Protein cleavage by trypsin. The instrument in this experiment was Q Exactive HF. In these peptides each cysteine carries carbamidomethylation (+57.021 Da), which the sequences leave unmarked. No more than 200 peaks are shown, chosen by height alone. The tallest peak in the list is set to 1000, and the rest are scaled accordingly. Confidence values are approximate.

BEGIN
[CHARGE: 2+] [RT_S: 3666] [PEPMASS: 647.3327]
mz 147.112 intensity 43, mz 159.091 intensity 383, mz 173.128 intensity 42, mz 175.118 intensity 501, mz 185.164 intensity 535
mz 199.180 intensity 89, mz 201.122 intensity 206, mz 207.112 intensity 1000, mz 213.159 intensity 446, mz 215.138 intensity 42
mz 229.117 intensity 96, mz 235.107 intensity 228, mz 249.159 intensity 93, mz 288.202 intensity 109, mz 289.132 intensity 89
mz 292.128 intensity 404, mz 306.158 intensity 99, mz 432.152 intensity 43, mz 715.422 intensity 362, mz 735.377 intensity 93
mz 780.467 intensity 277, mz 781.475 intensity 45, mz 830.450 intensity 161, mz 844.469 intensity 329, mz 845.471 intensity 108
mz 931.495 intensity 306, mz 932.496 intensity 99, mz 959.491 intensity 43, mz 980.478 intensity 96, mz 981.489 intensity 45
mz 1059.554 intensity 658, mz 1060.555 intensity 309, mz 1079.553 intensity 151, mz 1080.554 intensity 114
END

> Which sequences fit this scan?
SFGATDWQILR (prob. 99%)

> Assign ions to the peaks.
m/z 159.091: W immonium
m/z 175.118: y_1
m/z 207.112: a_2
m/z 235.107: b_2
m/z 288.202: y_2
m/z 292.128: b_3
m/z 715.422: y_5
m/z 830.450: y_6
m/z 931.495: y_7
m/z 932.496: y_7 iso1
m/z 1059.554: y_9
m/z 1060.555: y_9 iso1

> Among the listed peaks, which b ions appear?
b2 and b3.

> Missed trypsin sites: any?
There are none.

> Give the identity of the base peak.
What appears at m/z 207.112 is a_2, namely the first 2 residues (SF), charge 1+, minus CO.